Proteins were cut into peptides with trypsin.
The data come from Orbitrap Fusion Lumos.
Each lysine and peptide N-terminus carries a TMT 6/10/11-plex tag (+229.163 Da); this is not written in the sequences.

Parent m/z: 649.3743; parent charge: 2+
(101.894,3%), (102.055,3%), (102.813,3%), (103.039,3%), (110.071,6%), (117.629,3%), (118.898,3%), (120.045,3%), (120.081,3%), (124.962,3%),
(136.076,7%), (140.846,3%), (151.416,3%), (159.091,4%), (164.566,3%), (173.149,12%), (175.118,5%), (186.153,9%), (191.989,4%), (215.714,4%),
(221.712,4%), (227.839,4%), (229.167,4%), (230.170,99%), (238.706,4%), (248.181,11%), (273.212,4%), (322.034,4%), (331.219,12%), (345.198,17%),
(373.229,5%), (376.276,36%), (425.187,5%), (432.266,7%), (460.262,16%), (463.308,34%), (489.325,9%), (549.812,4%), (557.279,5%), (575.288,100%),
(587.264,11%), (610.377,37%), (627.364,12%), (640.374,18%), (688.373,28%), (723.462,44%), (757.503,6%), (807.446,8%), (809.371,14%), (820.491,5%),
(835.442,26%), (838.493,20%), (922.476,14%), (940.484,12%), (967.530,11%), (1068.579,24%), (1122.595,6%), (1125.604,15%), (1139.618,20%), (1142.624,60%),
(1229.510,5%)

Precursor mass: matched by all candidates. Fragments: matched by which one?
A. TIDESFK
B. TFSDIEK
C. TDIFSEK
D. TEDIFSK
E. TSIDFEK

TEDIFSK, choice D.

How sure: 0.99
Annotation: Imm-E (102.055), Imm-F (120.081), cleaved tag (230.170), b1 (331.219), y1 (376.276), a2 (432.266), b2 (460.262), y2 (463.308), b3-H2O (557.279), b3 (575.288), y3 (610.377), parent-H2O++ (640.374), b4 (688.373), y4 (723.462), a5 (807.446), b5 (835.442), y5 (838.493), b6 (922.476), y6 (967.530)